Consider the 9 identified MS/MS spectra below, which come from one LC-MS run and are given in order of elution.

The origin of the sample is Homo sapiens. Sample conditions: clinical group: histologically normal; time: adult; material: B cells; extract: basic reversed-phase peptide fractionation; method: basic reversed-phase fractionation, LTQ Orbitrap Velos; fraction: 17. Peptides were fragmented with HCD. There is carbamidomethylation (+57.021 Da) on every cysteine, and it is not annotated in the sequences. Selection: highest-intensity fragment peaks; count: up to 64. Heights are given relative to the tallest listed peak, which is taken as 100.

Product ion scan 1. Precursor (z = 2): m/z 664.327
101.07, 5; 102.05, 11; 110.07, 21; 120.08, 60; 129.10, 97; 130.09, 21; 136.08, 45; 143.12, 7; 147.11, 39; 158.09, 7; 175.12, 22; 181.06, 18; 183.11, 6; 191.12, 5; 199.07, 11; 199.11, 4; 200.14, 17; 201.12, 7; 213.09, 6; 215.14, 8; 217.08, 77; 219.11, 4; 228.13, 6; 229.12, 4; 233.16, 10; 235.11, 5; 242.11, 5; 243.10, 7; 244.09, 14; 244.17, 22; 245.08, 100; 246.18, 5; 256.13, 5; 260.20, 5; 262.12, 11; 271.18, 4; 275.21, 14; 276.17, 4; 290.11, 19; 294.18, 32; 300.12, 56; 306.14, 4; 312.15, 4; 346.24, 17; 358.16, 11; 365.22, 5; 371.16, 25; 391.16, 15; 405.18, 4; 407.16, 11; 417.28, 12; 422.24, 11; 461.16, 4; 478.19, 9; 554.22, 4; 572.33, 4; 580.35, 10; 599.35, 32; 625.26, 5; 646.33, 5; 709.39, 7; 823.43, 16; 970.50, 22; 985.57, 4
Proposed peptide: DEIFNEYAAKK (0.99)
Theoretical neutral mass: 1326.6456 Da
Species: Homo sapiens
Measured neutral mass: 1326.639 Da
Annotated peaks: y1 (147.11); y2 (275.21); y3 (346.24); y4 (417.28); y5 (580.35); y6 (709.39); y7 (823.43); y8 (970.50); b2 (245.08); b3 (358.16); y1-18 (129.10); y1-17 (130.09); a2 (217.08); internal AK (200.14); internal YA (235.11); internal NE (244.09); internal FN (262.12); internal AAK (271.18); internal YAA (306.14); internal FNE (391.16); internal NEY (407.16); internal NEYA (478.19); internal FNEY (554.22); imm E (102.05); imm F (120.08); imm Y (136.08)

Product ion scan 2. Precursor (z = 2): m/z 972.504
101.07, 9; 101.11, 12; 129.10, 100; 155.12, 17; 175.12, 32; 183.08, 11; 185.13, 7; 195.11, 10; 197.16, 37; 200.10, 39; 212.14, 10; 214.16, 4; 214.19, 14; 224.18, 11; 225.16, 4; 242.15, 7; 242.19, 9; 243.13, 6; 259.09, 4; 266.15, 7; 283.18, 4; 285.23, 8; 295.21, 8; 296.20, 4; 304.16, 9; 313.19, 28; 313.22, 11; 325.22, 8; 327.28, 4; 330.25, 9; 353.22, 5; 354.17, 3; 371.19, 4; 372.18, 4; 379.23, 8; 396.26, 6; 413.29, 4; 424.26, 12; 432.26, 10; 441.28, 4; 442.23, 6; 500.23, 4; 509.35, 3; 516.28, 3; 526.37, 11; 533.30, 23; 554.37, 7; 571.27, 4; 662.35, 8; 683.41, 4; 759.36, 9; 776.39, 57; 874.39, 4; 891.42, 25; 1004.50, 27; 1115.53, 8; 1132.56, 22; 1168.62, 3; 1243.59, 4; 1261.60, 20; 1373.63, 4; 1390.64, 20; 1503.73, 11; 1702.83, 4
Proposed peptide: KIAQLEEQLDNETKER (0.99)
Theoretical neutral mass: 1942.9960 Da
Species: Homo sapiens
Measured neutral mass: 1942.993 Da
Annotated peaks: y1 (175.12); y2 (304.16); y3 (432.26); y4 (533.30); y5 (662.35); y6 (776.39); y7 (891.42); y8 (1004.50); y9 (1132.56); y10 (1261.60); y11 (1390.64); y12 (1503.73); y14 (1702.83); b2 (242.19); b3 (313.22); b4 (441.28); b5 (554.37); b6 (683.41); b10 (1168.62); y4-17 (516.28); y6-17 (759.36); y7-17 (874.39); y9-17 (1115.53); y10-18 (1243.59); y11-17 (1373.63); b2-18 (224.18); b2-17 (225.16); b3-18 (295.21); b3-17 (296.20); b4-17 (424.26); a1 (101.11); a2 (214.19); a3 (285.23); a4 (413.29); a5 (526.37); internal IA (185.13); internal AQ (200.10); internal QL-28 (214.16); internal QL (242.15); internal LE (243.13); internal EE (259.09); internal IAQ (313.19); internal LEE-18 (354.17); internal QLE (371.19); internal LEE (372.18); internal AQLE (442.23); internal QLEE (500.23); imm Q (101.07)

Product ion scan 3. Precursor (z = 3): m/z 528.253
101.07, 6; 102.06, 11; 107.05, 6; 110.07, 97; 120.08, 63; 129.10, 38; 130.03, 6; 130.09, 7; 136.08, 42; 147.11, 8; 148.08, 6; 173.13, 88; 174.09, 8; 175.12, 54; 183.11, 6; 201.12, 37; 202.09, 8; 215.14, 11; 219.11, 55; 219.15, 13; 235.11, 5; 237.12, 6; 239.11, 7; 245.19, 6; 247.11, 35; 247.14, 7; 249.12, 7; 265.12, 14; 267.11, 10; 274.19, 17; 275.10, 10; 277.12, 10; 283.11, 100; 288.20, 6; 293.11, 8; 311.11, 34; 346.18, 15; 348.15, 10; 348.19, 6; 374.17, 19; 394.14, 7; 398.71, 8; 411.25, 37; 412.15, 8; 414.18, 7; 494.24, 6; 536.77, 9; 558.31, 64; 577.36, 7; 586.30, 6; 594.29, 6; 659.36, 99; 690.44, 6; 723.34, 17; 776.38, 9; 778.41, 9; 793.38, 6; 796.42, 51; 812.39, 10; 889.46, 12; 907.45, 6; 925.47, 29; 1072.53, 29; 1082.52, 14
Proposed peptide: M[Oxidation]YTVFEHTFHVR (0.99)
Theoretical neutral mass: 1581.7398 Da
Species: Homo sapiens
Measured neutral mass: 1581.737 Da
Annotated peaks: y1 (175.12); y2 (274.19); y3 (411.25); y4 (558.31); y5 (659.36); y6 (796.42); y6^2 (398.71); y7 (925.47); y8 (1072.53); y8^2 (536.77); y9^2 (586.30); b2 (311.11); b3 (412.15); y6-18 (778.41); y7-18 (907.45); b2-64 (247.11); b3-64 (348.15); b3-18 (394.14); b5-64 (594.29); b6-64 (723.34); a2 (283.11); internal TV-28 (173.13); internal TV-18 (183.11); internal TV (201.12); internal VF-28 (219.15); internal YT-28 (237.12); internal HT (239.11); internal VF (247.14); internal TF (249.12); internal YT (265.12); internal EH (267.11); internal FE (277.12); internal TVF (348.19); internal FEH (414.18); imm E (102.06); imm H (110.07); imm F (120.08); imm Y (136.08)

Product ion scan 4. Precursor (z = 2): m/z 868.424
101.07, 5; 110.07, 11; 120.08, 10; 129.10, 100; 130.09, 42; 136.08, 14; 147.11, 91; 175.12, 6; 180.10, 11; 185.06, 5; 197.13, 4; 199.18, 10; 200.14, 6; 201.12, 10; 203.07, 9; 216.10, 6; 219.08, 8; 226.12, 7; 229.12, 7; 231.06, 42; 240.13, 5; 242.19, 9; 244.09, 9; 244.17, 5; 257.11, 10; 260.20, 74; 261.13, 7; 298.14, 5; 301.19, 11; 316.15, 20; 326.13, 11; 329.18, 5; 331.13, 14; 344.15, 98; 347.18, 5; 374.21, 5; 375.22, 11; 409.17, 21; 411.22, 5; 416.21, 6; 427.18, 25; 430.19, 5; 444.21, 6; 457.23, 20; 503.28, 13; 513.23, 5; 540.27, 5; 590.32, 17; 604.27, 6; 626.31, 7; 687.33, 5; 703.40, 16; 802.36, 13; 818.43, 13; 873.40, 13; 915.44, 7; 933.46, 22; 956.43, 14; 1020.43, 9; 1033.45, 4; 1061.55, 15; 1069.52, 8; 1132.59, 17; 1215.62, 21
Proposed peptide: DDLIM[Oxidation]AKDDLSGADIK (0.99)
Theoretical neutral mass: 1734.8346 Da
Species: Homo sapiens
Measured neutral mass: 1734.833 Da
Annotated peaks: y1 (147.11); y2 (260.20); y3 (375.22); y5 (503.28); y6 (590.32); y7 (703.40); y8 (818.43); y9 (933.46); y10 (1061.55); y11 (1132.59); b2 (231.06); b3 (344.15); b4 (457.23); b5 (604.27); b9 (1033.45); y1-18 (129.10); y1-17 (130.09); y2-18 (242.19); y9-18 (915.44); y12-64 (1215.62); b3-18 (326.13); b5-64 (540.27); a2 (203.07); a3 (316.15); internal AK (200.14); internal LS (201.12); internal SGA (216.10); internal M[Oxidation]A (219.08); internal DL (229.12); internal GAD (244.09); internal IM[Oxidation] (261.13); internal LSGA (329.18); internal SGAD (331.13); internal M[Oxidation]AK (347.18); internal LIM[Oxidation] (374.21); internal AKDD (430.19)

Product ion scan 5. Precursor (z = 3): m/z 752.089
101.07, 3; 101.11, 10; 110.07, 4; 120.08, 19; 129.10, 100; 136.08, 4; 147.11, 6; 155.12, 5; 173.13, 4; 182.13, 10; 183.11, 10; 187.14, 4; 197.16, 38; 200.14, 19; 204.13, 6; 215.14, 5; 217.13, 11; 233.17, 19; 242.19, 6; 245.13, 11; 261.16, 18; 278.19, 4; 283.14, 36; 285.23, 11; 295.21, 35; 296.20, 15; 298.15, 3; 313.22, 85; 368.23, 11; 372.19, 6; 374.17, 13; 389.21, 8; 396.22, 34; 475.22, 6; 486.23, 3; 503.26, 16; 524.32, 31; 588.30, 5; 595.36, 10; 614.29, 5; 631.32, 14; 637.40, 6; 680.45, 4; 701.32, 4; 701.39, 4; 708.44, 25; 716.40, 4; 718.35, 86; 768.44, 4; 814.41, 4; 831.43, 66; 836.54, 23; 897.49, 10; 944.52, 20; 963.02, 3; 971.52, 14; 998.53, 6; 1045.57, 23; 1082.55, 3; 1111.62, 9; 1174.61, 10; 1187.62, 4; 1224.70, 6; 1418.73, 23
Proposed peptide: KALPGQLKPFETLLSQNQGGK (0.99)
Theoretical neutral mass: 2253.2481 Da
Species: Homo sapiens
Measured neutral mass: 2253.245 Da
Annotated peaks: y1 (147.11); y2 (204.13); y3 (261.16); y4 (389.21); y5 (503.26); y6 (631.32); y7 (718.35); y8 (831.43); y9 (944.52); y10 (1045.57); y11 (1174.61); y13 (1418.73); y18^2 (971.52); b2 (200.14); b3 (313.22); b6 (595.36); b7 (708.44); b8 (836.54); y1-18 (129.10); y4-17 (372.19); y5-17 (486.23); y6-17 (614.29); y7-17 (701.32); y8-17 (814.41); y18-17^2 (963.02); b2-18 (182.13); b2-17 (183.11); b3-18 (295.21); b3-17 (296.20); a1 (101.11); a3 (285.23); a7 (680.45); internal TL-28 (187.14); internal TL (215.14); internal PF-28 (217.13); internal LK (242.19); internal PF (245.13); internal PGQ (283.14); internal PFE (374.17); internal LPGQ (396.22); internal PFET (475.22); internal PGQLK (524.32); internal PFETL (588.30); internal PFETLL (701.39); imm Q (101.07); imm F (120.08)

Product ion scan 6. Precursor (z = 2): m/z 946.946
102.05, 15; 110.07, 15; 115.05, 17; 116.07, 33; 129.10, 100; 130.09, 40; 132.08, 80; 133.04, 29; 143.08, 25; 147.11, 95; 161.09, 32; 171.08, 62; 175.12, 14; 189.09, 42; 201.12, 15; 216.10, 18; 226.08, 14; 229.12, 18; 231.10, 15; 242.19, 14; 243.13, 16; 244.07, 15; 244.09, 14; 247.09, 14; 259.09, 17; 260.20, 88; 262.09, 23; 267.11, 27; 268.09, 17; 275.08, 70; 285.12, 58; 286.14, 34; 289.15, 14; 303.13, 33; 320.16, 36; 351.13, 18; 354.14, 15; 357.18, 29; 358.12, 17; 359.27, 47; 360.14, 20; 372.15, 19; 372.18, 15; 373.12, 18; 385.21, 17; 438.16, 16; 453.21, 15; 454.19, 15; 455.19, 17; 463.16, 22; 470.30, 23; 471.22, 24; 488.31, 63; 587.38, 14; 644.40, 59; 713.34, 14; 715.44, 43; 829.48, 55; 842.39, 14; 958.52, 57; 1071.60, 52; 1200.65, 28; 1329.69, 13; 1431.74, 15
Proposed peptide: STNCTEELENAGVEVLK (0.99)
Theoretical neutral mass: 1891.8833 Da
Species: Homo sapiens
Measured neutral mass: 1891.877 Da
Annotated peaks: y1 (147.11); y2 (260.20); y3 (359.27); y4 (488.31); y5 (587.38); y6 (644.40); y7 (715.44); y8 (829.48); y9 (958.52); y10 (1071.60); y11 (1200.65); y12 (1329.69); b2 (189.09); b3 (303.13); b4 (463.16); y1-18 (129.10); y1-17 (130.09); y2-18 (242.19); y4-18 (470.30); b2-18 (171.08); b3-18 (285.12); a2 (161.09); internal VE-28 (201.12); internal TN (216.10); internal EN-18 (226.08); internal VE (229.12); internal TE (231.10); internal EL (243.13); internal CT-18 (244.07); internal EN (244.09); internal NC-28 (247.09); internal EE (259.09); internal CT (262.09); internal NC (275.08); internal GVE (286.14); internal LEN (357.18); internal TEE (360.14); internal ENAG (372.15); internal EEL (372.18); internal GVEV (385.21); imm E (102.05); imm C(cam) (133.04)

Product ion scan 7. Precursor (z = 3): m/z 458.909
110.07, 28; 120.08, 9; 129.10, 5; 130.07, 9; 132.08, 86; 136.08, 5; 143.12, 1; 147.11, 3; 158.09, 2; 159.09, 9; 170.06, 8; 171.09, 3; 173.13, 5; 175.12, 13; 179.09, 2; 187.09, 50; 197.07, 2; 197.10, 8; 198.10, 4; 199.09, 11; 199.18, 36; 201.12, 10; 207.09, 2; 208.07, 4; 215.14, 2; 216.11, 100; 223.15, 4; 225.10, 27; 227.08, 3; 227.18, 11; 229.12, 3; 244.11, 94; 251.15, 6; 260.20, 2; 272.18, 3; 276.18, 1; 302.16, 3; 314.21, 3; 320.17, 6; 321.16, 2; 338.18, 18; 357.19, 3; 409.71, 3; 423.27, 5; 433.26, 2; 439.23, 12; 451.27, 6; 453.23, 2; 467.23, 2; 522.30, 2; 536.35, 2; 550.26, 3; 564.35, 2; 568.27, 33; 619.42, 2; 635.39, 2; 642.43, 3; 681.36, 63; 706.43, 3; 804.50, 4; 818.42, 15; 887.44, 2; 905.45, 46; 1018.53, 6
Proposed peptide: GWILSHLETYR (0.98)
Theoretical neutral mass: 1373.7092 Da
Species: Homo sapiens
Measured neutral mass: 1373.705 Da
Annotated peaks: y1 (175.12); y2 (338.18); y3 (439.23); y4 (568.27); y5 (681.36); y6 (818.42); y6^2 (409.71); y7 (905.45); y7^2 (453.23); y8 (1018.53); b2 (244.11); b3 (357.19); y1-17 (158.09); y2-18 (320.17); y2-17 (321.16); y4-18 (550.26); y7-18 (887.44); a2 (216.11); internal LS-28 (173.13); internal SH-28 (197.10); internal IL-28 (199.18); internal LS (201.12); internal SH-18 (207.09); internal HL-28 (223.15); internal SH (225.10); internal IL (227.18); internal HL (251.15); internal ILS (314.21); internal ILSH (451.27); internal SHLE (467.23); imm H (110.07); imm Y (136.08); imm W (159.09)

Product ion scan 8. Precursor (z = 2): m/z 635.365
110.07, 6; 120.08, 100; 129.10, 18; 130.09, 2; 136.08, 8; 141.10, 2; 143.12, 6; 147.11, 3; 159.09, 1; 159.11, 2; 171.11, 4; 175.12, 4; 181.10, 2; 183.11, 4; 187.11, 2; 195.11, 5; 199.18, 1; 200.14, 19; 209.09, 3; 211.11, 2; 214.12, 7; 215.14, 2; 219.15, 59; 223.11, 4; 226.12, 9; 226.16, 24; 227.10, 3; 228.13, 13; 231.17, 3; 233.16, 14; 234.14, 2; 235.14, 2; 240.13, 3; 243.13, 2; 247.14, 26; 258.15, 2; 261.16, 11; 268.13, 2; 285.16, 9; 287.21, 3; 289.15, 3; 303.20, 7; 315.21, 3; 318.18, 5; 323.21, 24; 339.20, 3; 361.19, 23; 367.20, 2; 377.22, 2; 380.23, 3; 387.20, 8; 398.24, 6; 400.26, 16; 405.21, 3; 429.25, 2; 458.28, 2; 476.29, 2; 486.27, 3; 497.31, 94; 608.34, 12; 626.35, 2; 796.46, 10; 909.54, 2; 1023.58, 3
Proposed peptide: FVNLGIEPPKGV (0.99)
Theoretical neutral mass: 1268.7129 Da
Species: Homo sapiens
Measured neutral mass: 1268.715 Da
Annotated peaks: y3 (303.20); y4 (400.26); y5 (497.31); y6 (626.35); y8 (796.46); y9 (909.54); y10 (1023.58); b2 (247.14); b3 (361.19); y6-18 (608.34); a2 (219.15); internal LG-28 (143.12); internal LG (171.11); internal PP (195.11); internal NL-28 (200.14); internal EP-18 (209.09); internal VN (214.12); internal IE-28 (215.14); internal PK (226.16); internal EP (227.10); internal NL (228.13); internal IE (243.13); internal NLG (285.16); internal PPK (323.21); internal PPKG (380.23); internal NLGI (398.24); imm F (120.08)

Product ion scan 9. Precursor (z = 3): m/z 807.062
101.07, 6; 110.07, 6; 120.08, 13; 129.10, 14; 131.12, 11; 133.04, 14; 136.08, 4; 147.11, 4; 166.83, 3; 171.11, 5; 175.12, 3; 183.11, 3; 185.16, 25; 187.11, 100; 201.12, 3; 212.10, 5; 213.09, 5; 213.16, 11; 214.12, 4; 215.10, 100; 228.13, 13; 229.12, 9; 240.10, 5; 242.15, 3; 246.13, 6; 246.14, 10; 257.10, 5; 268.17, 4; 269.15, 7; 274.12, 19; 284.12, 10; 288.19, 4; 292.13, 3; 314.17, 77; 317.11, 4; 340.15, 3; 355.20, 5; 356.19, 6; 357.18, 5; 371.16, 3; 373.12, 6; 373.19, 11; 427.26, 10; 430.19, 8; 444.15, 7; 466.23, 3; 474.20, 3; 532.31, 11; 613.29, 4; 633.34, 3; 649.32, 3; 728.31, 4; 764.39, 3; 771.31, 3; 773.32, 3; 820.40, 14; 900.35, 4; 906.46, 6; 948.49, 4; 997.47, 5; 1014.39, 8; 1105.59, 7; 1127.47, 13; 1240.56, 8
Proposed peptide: DVVICPDASLEDAKKEGPYDVV (0.90)
Theoretical neutral mass: 2418.1625 Da
Species: Homo sapiens
Measured neutral mass: 2418.164 Da
Annotated peaks: y6 (649.32); y8 (906.46); y10 (1105.59); b2 (215.10); b3 (314.17); b4 (427.26); a2 (187.11); internal SL-18 (183.11); internal VI-28 (185.16); internal SL (201.12); internal PD (213.09); internal VI (213.16); internal IC-28 (246.13); internal IC (274.12); internal PDA (284.12); internal PDAS (371.16); internal CPD (373.12); internal VIC (373.19); internal CPDA (444.15); internal PDASLE (613.29); imm C(cam) (133.04); imm Y (136.08)